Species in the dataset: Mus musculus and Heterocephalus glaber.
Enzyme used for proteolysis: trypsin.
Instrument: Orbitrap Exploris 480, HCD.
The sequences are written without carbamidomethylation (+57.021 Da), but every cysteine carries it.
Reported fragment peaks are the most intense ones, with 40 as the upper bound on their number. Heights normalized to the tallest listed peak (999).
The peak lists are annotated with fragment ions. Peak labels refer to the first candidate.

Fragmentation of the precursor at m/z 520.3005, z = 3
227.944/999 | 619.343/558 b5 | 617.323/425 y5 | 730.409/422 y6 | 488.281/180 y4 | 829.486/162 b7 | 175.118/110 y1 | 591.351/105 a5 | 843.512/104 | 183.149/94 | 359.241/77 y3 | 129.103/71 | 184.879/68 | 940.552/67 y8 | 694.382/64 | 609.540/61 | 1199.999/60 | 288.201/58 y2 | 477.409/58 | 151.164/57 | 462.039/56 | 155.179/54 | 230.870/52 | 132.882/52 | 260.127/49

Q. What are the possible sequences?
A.
1. KVEYVPLLEEALR	high

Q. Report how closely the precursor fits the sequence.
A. Referenced to the computed m/z of 520.2995, the error is +1.9 ppm.

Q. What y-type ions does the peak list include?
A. y1, y2, y3, y4, y5, y6 and y8.